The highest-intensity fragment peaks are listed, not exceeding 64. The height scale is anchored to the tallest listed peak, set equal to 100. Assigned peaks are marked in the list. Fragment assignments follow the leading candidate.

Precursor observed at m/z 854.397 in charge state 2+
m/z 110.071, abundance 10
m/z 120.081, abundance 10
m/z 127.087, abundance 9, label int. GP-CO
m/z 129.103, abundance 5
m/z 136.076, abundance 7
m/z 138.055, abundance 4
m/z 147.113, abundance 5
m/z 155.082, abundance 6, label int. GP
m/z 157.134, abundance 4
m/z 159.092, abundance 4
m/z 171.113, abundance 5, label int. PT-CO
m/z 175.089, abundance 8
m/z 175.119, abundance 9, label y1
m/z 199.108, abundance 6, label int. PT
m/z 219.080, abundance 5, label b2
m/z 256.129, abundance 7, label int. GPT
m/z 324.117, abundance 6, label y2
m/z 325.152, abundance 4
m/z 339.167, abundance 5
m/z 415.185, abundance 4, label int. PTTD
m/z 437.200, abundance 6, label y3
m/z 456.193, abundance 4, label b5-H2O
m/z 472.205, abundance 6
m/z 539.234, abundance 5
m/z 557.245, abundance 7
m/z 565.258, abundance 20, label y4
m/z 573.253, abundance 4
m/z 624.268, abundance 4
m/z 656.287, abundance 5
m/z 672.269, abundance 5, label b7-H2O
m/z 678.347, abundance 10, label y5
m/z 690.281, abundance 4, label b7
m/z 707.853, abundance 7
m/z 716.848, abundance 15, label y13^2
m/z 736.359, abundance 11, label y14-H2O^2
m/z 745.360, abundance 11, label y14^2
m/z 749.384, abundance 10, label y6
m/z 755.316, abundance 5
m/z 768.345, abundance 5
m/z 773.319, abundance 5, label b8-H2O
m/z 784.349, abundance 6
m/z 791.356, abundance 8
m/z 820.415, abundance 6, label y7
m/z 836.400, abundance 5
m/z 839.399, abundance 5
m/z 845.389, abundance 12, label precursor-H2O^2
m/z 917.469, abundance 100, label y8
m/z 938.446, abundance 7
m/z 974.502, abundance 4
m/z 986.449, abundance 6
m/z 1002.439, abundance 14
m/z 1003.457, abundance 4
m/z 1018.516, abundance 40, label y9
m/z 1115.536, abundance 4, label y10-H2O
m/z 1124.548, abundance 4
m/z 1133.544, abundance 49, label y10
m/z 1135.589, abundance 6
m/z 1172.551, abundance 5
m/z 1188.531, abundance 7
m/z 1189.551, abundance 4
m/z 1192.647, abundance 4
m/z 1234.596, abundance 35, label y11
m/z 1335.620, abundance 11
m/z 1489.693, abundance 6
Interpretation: MSGPTTDTPAAIQIC(mmts)R
How sure: 99%
Elemental formula: C69H118N20O24S3
Calculated monoisotopic mass: 1706.7790 Da
Share of listed intensity explained: 65%
Observed mass: 1706.779 Da
Stretches of unproven order: M1-S2, P4-T5

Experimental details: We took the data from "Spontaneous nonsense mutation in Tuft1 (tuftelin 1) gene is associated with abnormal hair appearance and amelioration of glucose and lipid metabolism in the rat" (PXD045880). The sample analysed here came from Rattus norvegicus. Conditions of this sample: strain: BXH6 recombinant inbred; material: liver; genotype: Tuft1 nonsense mutant. Proteolysis was carried out with trypsin. The spectra come from Orbitrap Exploris 480, and fragmentation was by HCD.